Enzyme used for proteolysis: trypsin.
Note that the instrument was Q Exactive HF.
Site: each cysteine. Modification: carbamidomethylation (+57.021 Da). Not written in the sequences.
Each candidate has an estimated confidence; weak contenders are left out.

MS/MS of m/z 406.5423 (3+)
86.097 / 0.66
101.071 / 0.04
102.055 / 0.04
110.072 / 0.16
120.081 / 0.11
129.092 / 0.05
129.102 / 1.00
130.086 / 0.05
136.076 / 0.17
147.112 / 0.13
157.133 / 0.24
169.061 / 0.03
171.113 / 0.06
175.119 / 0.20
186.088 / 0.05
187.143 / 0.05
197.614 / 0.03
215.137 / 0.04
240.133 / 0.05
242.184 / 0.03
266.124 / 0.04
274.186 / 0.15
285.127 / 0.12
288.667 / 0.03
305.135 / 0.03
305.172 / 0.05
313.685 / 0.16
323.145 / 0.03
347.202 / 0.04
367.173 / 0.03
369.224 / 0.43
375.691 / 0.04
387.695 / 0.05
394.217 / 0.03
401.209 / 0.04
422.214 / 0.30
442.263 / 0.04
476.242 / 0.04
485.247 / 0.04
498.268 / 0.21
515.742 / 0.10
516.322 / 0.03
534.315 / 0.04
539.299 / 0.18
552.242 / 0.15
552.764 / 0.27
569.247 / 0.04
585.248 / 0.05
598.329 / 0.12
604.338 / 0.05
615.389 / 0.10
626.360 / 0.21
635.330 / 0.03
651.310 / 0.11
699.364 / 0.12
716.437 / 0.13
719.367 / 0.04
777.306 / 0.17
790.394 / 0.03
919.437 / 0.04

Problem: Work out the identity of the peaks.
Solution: 86.097 -> immonium L/I, 101.071 -> immonium Q, 102.055 -> immonium E, 171.113 -> b(2)+, 175.119 -> y(1)+, 347.202 -> y(3)+, 476.242 -> y(4)+, 515.742 -> y(9)-NH3++, 552.764 -> y(10)++, 604.338 -> y(5)+, 719.367 -> y(6)+, 790.394 -> y(7)+, 919.437 -> y(8)+

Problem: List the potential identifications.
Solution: LGQEADKEATR
Confidence in the match: high, 99%

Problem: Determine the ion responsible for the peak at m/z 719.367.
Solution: The annotation at m/z 719.367 is y(6)+, which stands for the last 6 residues (DKEATR), charge 1+.

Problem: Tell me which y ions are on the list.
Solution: y1, y3, y4, y5, y6, y7, y8 and y10.

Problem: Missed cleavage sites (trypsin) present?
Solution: Yes, 1: after K7.

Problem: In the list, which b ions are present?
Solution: b2.